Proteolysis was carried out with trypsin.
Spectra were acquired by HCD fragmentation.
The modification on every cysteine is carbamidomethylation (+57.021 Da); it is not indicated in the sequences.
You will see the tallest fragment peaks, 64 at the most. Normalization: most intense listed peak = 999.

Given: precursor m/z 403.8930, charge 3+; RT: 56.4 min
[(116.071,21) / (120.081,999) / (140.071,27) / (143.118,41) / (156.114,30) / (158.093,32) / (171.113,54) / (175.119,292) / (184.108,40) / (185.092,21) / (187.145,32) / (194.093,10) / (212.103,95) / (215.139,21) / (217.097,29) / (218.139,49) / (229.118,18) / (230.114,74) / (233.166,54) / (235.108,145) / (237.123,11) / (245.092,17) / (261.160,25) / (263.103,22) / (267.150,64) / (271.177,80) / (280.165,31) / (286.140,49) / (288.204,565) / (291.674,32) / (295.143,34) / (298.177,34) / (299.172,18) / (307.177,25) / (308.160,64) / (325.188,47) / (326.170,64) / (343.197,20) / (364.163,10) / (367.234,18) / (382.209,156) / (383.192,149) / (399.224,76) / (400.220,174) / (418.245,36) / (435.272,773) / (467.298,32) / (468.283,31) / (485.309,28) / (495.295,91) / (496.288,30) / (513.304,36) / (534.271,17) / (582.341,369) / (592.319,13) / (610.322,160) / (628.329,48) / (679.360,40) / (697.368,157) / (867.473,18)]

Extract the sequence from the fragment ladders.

Given a precursor m/z of 403.8930 and a charge of 3+, the neutral mass equals 1208.657 Da.

The y ladder begins at 19.018 (water plus a proton) and is read from the C-terminus:
y1 175.119: +156.101 = R
y2 288.204: +113.085 = L/I
y3 435.272: +147.068 = F
y4 582.341: +147.069 = F
y5 697.368: +115.027 = D
y7 867.473: +170.105 = a mass that would fit A + V, or G + L/I
Subtracting the last y ion from MH+: 342.19 = a mass that would fit R + W

b series, N-terminal end first, starting from the mass of a proton (1.007):
b2 230.114: +229.107 = a mass that would fit Q + T
b3 343.197: +113.083 = L/I
b4 400.220: +57.023 = G
b5 513.304: +113.084 = L/I
b6 628.329: +115.025 = D

Together the steps give (229.107 Da)LGLDFFLR, with each open stretch written as its mass. L is written for L/I.

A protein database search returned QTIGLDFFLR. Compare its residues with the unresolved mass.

QT accounts for the 229.107 gap (calc. 229.106).
Total: 1208.655 Da calculated, 1208.657 Da from the precursor.

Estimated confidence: very high, 99%
Explained peaks: 120.081 -> immonium F | 143.118 -> int(IG-CO) | 158.093 -> y1-NH3 | 171.113 -> int(IG) | 175.119 -> y1 | 187.145 -> int(TI-CO) | 212.103 -> b2-H2O | 215.139 -> int(TI) | 218.139 -> y3++ | 229.118 -> int(LD) | 230.114 -> b2 | 233.166 -> int(FL-CO) | 235.108 -> int(DF-CO) | 261.160 -> int(FL) | 263.103 -> int(DF) | 267.150 -> int(FF-CO) | 271.177 -> y2-NH3 | 286.140 -> int(GLD) | 288.204 -> y2 | 291.674 -> y4++ | 295.143 -> int(FF) | 325.188 -> b3-H2O | 326.170 -> b3-NH3 | 343.197 -> b3 | 382.209 -> b4-H2O | 383.192 -> b4-NH3 | 399.224 -> int(IGLD) | 400.220 -> b4 | 418.245 -> y3-NH3 | 435.272 -> y3 | 485.309 -> a5 | 495.295 -> b5-H2O | 513.304 -> b5 | 582.341 -> y4 | 610.322 -> b6-H2O | 628.329 -> b6 | 679.360 -> y5-H2O | 697.368 -> y5 | 867.473 -> y7